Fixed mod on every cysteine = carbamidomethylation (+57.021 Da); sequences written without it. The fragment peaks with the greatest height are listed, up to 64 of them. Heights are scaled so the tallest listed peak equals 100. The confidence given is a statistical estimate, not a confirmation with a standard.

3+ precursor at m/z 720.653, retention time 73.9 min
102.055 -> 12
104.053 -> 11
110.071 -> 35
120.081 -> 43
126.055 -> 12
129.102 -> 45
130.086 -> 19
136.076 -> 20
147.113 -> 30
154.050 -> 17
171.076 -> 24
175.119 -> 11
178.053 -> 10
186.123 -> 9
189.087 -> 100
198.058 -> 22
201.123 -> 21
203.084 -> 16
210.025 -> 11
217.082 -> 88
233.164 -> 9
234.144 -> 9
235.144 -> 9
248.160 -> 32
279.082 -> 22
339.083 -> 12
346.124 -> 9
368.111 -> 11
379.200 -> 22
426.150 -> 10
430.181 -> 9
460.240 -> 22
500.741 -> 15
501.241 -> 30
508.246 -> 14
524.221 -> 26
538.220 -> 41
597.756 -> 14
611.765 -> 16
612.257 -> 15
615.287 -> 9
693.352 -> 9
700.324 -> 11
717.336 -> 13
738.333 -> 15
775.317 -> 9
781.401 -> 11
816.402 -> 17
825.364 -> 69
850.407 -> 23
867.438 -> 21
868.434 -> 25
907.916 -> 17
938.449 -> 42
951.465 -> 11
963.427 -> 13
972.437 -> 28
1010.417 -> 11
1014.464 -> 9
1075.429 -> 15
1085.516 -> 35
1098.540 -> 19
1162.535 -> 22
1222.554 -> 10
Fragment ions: 189.087 a2 | 217.082 b2 | 825.364 y7 | 129.102 y1-H2O | 120.081 immonium F | 938.449 y8 | 538.220 b9^2+ | 110.071 immonium H | 1085.516 y9 | 248.160 y2 | 147.113 y1 | 972.437 y16^2+ | 850.407 y14^2+ | 379.200 y3 | 201.123 internal IS | 136.076 immonium Y | 130.086 y1-NH3 | 907.916 y15^2+ | 738.333 y6 | 1075.429 b9 | 508.246 y4 | 963.427 y16-H2O^2+ | 102.055 immonium E | 104.053 immonium M | 186.123 internal GK | 346.124 b3 | 775.317 b7
Candidate: SEEDGKEYHFISTEEMTK
Probability: 99%
Formula: C92H138N22O36S
Share of listed intensity explained: 60%
From protein: 55 kDa erythrocyte membrane protein (Mpp1, P70290)
Protein positions: 324-341
Taxon: Mus musculus

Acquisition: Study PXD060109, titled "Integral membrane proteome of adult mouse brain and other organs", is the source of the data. The sample is from Mus musculus. Experimental condition: genotype: wild type; material: intestine; extract: integral membrane fraction (carbonate-extracted); time: adult. Enzyme used for proteolysis: trypsin.